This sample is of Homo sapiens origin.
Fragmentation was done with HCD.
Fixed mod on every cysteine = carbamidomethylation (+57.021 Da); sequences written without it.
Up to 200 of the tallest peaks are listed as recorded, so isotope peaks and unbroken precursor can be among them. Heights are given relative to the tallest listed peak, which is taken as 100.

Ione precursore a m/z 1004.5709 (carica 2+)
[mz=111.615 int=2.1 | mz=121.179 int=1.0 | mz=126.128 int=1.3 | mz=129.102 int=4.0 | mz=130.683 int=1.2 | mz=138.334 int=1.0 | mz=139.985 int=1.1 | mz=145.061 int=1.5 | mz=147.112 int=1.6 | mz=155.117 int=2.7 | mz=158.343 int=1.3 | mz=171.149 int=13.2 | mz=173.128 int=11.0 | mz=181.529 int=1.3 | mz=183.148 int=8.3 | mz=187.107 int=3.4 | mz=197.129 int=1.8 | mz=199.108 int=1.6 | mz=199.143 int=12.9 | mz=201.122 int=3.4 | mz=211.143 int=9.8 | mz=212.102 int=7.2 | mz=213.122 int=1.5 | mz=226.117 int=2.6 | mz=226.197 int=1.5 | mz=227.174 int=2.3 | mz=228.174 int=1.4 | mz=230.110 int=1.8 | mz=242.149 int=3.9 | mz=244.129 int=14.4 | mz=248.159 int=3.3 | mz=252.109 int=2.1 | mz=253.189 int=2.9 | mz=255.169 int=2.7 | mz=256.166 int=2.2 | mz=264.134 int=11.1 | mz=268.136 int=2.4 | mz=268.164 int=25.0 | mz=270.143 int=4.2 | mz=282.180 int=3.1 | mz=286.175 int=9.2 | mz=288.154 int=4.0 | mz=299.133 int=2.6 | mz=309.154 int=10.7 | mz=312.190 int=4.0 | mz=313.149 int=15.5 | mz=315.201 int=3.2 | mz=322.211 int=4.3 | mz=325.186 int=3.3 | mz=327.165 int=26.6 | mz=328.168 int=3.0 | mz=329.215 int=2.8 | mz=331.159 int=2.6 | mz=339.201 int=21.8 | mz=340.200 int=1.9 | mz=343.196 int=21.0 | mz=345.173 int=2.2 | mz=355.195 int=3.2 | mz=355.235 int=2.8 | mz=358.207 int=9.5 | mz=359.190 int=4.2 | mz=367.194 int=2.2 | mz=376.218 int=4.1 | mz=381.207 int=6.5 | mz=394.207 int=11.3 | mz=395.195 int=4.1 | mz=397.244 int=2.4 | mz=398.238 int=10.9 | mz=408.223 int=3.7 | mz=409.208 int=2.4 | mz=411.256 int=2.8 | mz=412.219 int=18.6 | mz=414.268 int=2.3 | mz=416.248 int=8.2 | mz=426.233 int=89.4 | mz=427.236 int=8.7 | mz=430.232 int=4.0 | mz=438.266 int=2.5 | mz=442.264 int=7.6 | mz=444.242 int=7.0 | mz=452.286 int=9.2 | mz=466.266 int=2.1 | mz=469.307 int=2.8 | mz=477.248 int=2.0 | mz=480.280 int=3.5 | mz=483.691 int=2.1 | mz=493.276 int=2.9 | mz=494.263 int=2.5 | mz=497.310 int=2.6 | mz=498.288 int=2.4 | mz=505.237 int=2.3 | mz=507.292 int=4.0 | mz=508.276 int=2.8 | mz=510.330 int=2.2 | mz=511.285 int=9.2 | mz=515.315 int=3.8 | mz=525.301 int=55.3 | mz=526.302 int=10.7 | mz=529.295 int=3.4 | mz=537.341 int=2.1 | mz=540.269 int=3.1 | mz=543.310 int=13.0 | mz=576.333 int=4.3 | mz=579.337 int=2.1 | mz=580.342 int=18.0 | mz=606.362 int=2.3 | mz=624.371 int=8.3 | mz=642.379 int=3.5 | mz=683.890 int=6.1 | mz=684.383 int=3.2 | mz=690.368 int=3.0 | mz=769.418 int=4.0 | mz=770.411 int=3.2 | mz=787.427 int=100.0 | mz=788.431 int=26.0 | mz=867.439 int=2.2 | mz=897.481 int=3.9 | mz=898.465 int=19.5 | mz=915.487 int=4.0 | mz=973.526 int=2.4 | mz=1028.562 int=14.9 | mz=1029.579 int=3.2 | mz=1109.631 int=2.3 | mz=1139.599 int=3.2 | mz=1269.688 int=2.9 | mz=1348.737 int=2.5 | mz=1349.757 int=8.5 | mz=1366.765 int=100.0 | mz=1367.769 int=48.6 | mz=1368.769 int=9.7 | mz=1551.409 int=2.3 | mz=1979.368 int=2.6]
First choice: VVSISGVPLQLQPNSIQTK
Estimated confidence: high
Mods: none; Chemical formula: C89H154N24O28; Monoisotopic mass: 2007.1364 Da; Error: -4.6 ppm; Intensity explained: 64%; From protein: Natural killer cell receptor 2B4 (CD244, Q9BZW8); Precursor neutral mass: 2007.127 Da; Residues the ladder does not order: I4-G6, P8-Q10, S15-I16
Fragment matches:
| m/z | ion |
|---|---|
| 129.102 | y1-H2O+ |
| 145.061 | int. SG |
| 147.112 | y1+ |
| 171.149 | a2+ |
| 173.128 | int. SI-CO |
| 183.148 | int. PL-CO |
| 187.107 | int. VS |
| 197.129 | int. VP |
| 199.143 | b2+ |
| 201.122 | int. SI |
| 211.143 | int. PL |
| 212.102 | int. PN |
| 226.117 | int. QP |
| 242.149 | int. LQ |
| 244.129 | int. SGV |
| 248.159 | y2+ |
| 268.164 | b3-H2O+ |
| 270.143 | int. SIS-H2O |
| 286.175 | b3+ |
| 288.154 | int. SIS |
| 299.133 | int. PNS |
| 325.186 | int. IQT-H2O |
| 339.201 | int. PLQ |
| 343.196 | int. IQT |
| 345.173 | int. SISG |
| 355.235 | int. LQL |
| 358.207 | y3-H2O+ |
| 359.190 | y3-NH3+ |
| 376.218 | y3+ |
| 412.219 | int. PNSI |
| 438.266 | int. VPLQ |
| 452.286 | int. PLQL |
| 515.315 | a6+ |
| 525.301 | b6-H2O+ |
| 526.302 | b6-H2O+ isotope |
| 543.310 | b6+ |
| 576.333 | y5+ |
| 580.342 | int. PLQLQ |
| 624.371 | b7-H2O+ |
| 642.379 | b7+ |
| 683.890 | y12++ |
| 690.368 | y6+ |
| 769.418 | y7-H2O+ |
| 787.427 | y7+ |
| 788.431 | y7+ isotope |
| 897.481 | y8-H2O+ |
| 898.465 | y8-NH3+ |
| 915.487 | y8+ |
| 1028.562 | y9+ |
| 1139.599 | y10-NH3+ |
| 1348.737 | y12-H2O+ |
| 1366.765 | y12+ |
| 1367.769 | y12+ isotope |
| 1368.769 | y12+ 2nd isotope |